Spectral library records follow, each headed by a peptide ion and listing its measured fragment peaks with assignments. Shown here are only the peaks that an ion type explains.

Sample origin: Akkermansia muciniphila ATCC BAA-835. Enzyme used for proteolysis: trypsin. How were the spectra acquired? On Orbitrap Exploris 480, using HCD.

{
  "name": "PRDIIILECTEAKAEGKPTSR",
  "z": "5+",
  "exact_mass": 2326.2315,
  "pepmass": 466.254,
  "ions": [
  {"mz": 595.356, "intensity": 100, "assignment": "b5+"},
  {"mz": 689.342, "intensity": 74, "assignment": "y13++"},
  {"mz": 482.272, "intensity": 69, "assignment": "b4+"},
  {"mz": 753.865, "intensity": 52, "assignment": "y14++"},
  {"mz": 460.254, "intensity": 45, "assignment": "y4+"},
  {"mz": 215.139, "intensity": 28, "assignment": "int(LE-CO)"},
  {"mz": 845.448, "intensity": 24, "assignment": "y8+"},
  {"mz": 369.188, "intensity": 24, "assignment": "b3+"},
  {"mz": 637.837, "intensity": 22, "assignment": "y12++"},
  {"mz": 199.180, "intensity": 21, "assignment": "int(II-CO)"},
  {"mz": 567.363, "intensity": 21, "assignment": "a5+"},
  {"mz": 175.119, "intensity": 19, "assignment": "y1+"},
  {"mz": 522.793, "intensity": 17, "assignment": "y10++"},
  {"mz": 459.901, "intensity": 17, "assignment": "y13+++"},
  {"mz": 243.134, "intensity": 17, "assignment": "int(LE)"},
  {"mz": 540.941, "intensity": 16, "assignment": "y15+++ iso1"},
  {"mz": 810.406, "intensity": 15, "assignment": "y15++"},
  {"mz": 645.365, "intensity": 15, "assignment": "y6+"},
  {"mz": 102.055, "intensity": 14, "assignment": "imm E"},
  {"mz": 774.404, "intensity": 13, "assignment": "y7+"},
  {"mz": 540.608, "intensity": 13, "assignment": "y15+++"},
  {"mz": 587.317, "intensity": 12, "assignment": "y11++"},
  {"mz": 502.911, "intensity": 12, "assignment": "y14+++"},
  {"mz": 744.859, "intensity": 12, "assignment": "y14-H2O++"},
  {"mz": 487.275, "intensity": 11, "assignment": "y9++"},
  {"mz": 186.124, "intensity": 10, "assignment": "int(GK)"},
  {"mz": 227.176, "intensity": 10, "assignment": "int(II)"},
  {"mz": 425.560, "intensity": 9, "assignment": "y12+++"}
]
}
Certainty: confident, 99%

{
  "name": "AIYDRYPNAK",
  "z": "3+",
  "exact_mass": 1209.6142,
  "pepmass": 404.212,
  "ions": [
  {"mz": 513.753, "intensity": 100, "assignment": "y8++"},
  {"mz": 157.133, "intensity": 93, "assignment": "a2+"},
  {"mz": 129.102, "intensity": 81, "assignment": "y1-H2O+"},
  {"mz": 147.113, "intensity": 45, "assignment": "y1+"},
  {"mz": 201.123, "intensity": 42, "assignment": "y2-NH3+"},
  {"mz": 136.075, "intensity": 42, "assignment": "imm Y"},
  {"mz": 130.086, "intensity": 32, "assignment": "y1-NH3+"},
  {"mz": 218.150, "intensity": 16, "assignment": "y2+"},
  {"mz": 570.290, "intensity": 13, "assignment": "y9++"},
  {"mz": 598.260, "intensity": 11, "assignment": "int(YDRY)"},
  {"mz": 185.129, "intensity": 11, "assignment": "b2+"},
  {"mz": 374.707, "intensity": 10, "assignment": "y6++"},
  {"mz": 863.439, "intensity": 10, "assignment": "y7+"},
  {"mz": 429.249, "intensity": 10, "assignment": "y4+"},
  {"mz": 505.744, "intensity": 9, "assignment": "y8-NH3++ iso1"},
  {"mz": 505.241, "intensity": 9, "assignment": "y8-NH3++"},
  {"mz": 846.406, "intensity": 7, "assignment": "y7-NH3+"}
]
}
Certainty: confident, 99%